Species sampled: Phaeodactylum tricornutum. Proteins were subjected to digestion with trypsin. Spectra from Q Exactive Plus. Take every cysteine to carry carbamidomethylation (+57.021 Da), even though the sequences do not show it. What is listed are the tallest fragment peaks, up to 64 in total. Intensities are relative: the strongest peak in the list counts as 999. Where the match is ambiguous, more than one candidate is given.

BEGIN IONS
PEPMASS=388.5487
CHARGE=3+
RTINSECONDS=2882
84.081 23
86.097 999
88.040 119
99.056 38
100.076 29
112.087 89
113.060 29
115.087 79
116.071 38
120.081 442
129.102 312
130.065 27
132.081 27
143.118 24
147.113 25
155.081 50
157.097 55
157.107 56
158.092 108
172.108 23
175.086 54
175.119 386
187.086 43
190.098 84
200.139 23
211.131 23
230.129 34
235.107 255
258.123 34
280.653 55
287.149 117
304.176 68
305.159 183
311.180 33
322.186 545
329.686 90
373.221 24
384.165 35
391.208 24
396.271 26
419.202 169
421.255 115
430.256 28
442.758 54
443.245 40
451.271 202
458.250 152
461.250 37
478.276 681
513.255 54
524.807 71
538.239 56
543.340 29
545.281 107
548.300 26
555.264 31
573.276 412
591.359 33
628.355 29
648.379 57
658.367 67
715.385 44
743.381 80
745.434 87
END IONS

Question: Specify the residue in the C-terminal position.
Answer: R (arginine).

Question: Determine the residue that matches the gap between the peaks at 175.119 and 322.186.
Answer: The difference is 147.067, which corresponds to phenylalanine (F), residue mass 147.068.

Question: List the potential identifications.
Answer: DFRPGLGVFR
Confidence: 0.99
Alternative assignments: none

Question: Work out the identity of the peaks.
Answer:
  86.097 imm(L/I)
  88.040 a1
  112.087 imm(R-NH3)
  120.081 imm(F)
  129.102 int(GV-CO)
  155.081 int(PG)
  157.097 int(GV)
  157.107 y1-H2O
  158.092 y1-NH3
  175.119 y1
  211.131 y3 2+
  235.107 a2
  304.176 y2-H2O
  305.159 y2-NH3
  311.180 int(RPG)
  322.186 y2
  373.221 y7 2+
  391.208 a3
  419.202 b3
  421.255 y3
  442.758 y8-NH3 2+
  451.271 y8 2+
  458.250 int(FRPG)
  461.250 y4-NH3
  478.276 y4
  524.807 y9 2+
  545.281 a5
  555.264 b5-H2O
  573.276 b5
  591.359 y5
  648.379 y6
  715.385 a7
  743.381 b7
  745.434 y7

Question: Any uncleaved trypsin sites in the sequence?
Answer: Zero missed sites.

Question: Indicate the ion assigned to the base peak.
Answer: The ion at m/z 86.097 is imm(L/I), corresponding to the immonium ion of leucine or isoleucine.

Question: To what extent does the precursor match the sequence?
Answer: Expected m/z 388.5489; deviation -0.4 ppm.

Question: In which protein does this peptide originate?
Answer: SnoaL-like domain-containing protein (PTTT1_LOCUS38016, A0A8J9X7L3), residues 358 to 367.